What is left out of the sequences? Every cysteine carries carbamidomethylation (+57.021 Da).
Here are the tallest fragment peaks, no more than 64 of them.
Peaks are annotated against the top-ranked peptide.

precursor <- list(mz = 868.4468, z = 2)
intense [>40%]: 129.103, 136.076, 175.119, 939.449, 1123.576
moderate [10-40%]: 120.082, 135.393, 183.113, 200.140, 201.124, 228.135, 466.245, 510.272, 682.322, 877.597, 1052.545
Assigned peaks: 175.12 [y1], 510.27 [y4], 682.32 [y6], 939.45 [y9], 1052.55 [y10], 1123.58 [y11], 129.10 [a2], 183.11 [int. LS-H2O], 201.12 [int. LS], 228.14 [int. GIG], 136.08 [imm Y]
Top hit: GVDDLLALSGIGDYTAR
Estimated probability: 0.90
Lower-ranked matches: none
Molecular formula: C75H122N20O27 | Mass error: +0.1 ppm | Neutral mass: 1734.879 Da | Order not shown by the fragments: G1-L6, S9-I11, G12-D13, Y14-A16

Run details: The biological material was derived from Microbacterium sp. The sample: strain: HG3. Digestion protease: trypsin. Instrument of acquisition: Q Exactive HF.